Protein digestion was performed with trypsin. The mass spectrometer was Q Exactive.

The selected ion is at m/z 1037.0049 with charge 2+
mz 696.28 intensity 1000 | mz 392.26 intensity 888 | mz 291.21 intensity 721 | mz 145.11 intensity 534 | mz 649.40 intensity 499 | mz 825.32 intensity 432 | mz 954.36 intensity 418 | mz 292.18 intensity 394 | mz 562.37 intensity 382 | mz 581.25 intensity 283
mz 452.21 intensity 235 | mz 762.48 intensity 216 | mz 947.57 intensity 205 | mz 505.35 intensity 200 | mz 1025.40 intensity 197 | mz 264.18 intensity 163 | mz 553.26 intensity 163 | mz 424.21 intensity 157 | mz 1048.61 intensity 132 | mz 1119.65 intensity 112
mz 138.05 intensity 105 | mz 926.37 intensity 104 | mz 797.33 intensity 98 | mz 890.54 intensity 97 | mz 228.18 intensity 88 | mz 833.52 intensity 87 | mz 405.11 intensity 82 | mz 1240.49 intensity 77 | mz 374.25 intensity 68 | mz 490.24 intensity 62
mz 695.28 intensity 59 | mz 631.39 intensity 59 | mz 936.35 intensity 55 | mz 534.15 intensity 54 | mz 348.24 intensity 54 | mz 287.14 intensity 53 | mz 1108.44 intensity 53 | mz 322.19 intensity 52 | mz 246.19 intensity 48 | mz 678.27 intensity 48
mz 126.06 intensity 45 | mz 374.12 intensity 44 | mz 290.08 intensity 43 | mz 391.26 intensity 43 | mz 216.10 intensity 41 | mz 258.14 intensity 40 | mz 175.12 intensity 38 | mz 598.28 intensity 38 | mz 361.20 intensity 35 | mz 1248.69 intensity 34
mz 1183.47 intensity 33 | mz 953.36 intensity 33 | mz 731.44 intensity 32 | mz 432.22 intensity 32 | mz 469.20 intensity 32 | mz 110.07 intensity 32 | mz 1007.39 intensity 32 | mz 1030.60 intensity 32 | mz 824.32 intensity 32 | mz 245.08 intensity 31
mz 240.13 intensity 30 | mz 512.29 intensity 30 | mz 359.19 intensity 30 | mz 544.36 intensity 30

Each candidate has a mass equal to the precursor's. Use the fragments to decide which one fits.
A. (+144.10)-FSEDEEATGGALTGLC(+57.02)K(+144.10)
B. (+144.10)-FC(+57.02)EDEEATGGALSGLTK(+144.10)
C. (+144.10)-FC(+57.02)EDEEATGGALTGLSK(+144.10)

It's B: (+144.10)-FC(+57.02)EDEEATGGALSGLTK(+144.10). The b and y ion matches total 2 for A, 21 for B and 18 for C.

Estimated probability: 99%
Fragment assignments:
| m/z | ion |
|---|---|
| 145.11 | cleaved tag |
| 216.10 | internal TGG |
| 240.13 | internal LSG-H2O |
| 245.08 | internal ED |
| 258.14 | internal LSG |
| 264.18 | a1 |
| 287.14 | internal ATGG |
| 290.08 | internal C(+57.02)E |
| 291.21 | y1 |
| 292.18 | b1 |
| 359.19 | internal SGLT |
| 374.12 | internal EDE |
| 374.25 | y2-H2O |
| 392.26 | y2 |
| 405.11 | internal C(+57.02)ED |
| 424.21 | a2 |
| 452.21 | b2 |
| 505.35 | y3 |
| 534.15 | internal C(+57.02)EDE |
| 544.36 | y4-H2O |
| 553.26 | a3 |
| 562.37 | y4 |
| 581.25 | b3 |
| 631.39 | y5-H2O |
| 649.40 | y5 |
| 678.27 | b4-H2O |
| 696.28 | b4 |
| 762.48 | y6 |
| 797.33 | a5 |
| 825.32 | b5 |
| 833.52 | y7 |
| 890.54 | y8 |
| 926.37 | a6 |
| 936.35 | b6-H2O |
| 947.57 | y9 |
| 954.36 | b6 |
| 1007.39 | b7-H2O |
| 1025.40 | b7 |
| 1030.60 | y10-H2O |
| 1048.61 | y10 |
| 1108.44 | b8-H2O |
| 1119.65 | y11 |
| 1183.47 | b9 |
| 1240.49 | b10 |
| 1248.69 | y12 |